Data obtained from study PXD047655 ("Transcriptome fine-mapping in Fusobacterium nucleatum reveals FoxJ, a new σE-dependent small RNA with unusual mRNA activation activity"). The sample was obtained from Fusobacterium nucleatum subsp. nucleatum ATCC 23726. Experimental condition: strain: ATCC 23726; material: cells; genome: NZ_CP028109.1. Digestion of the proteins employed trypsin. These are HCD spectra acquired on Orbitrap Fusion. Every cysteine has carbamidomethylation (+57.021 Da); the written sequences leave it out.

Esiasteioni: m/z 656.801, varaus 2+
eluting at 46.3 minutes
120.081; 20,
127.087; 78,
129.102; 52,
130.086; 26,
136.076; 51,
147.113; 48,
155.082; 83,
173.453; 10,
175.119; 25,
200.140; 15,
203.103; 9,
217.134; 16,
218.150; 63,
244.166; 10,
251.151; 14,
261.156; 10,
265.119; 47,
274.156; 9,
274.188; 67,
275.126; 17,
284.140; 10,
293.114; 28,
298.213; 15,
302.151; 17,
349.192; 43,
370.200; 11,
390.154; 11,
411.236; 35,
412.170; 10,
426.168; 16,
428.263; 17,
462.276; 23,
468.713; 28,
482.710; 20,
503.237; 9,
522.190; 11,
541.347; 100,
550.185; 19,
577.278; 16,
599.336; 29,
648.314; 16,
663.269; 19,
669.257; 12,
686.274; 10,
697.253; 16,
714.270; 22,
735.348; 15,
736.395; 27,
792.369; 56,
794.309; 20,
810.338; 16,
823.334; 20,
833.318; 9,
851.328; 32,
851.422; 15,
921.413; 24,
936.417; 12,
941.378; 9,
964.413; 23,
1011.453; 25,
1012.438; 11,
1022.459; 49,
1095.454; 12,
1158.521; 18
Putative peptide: GPFCDHHLMAK
Chance of being right: 0.99
Theoretical neutral mass: 1311.5852 Da | Intensity explained: 53% | Source protein: Small ribosomal subunit protein uS19 (rpsS, Q8RIF9) | Position in protein: 8-18 | Protein's organism: Fusobacterium nucleatum | Neutral mass: 1311.587 Da | Residues the ladder does not order: G1-P2
Peak annotations: 155.082 b2+; 127.087 a2+; 218.150 y2+; 129.102 y1-H2O+; 147.113 y1+; 349.192 y3+; 851.328 b7+; 599.336 y5+; 736.395 y6+; 130.086 y1-NH3+; 1011.453 y8+; 964.413 b8+; 462.276 y4+; 714.270 b6+; 794.309 internal-PFCDHH; 823.334 a7+; 120.081 imm(F); 482.710 b8++; 550.185 internal-CDHH; 1158.521 y9+; 275.126 internal-HH; 302.151 b3+; 426.168 b7++; 200.140 y2-H2O+; 851.422 y7+; 251.151 internal-HL; 936.417 a8+; 1095.454 b9+; 390.154 internal-DHH; 686.274 a6+; 284.140 b3-H2O+; 833.318 b7-H2O+; 503.237 internal-DHHL; 274.156 a3+
Likely interfering peptide: YETEGSAGMDVR (2+, m/z 657.79): 175.119 y1+; 274.188 y2+; 293.114 b2+; 577.278 y5+; 648.314 y6+; 735.348 y7+; 792.369 y8+; 921.413 y9+; 1022.459 y10+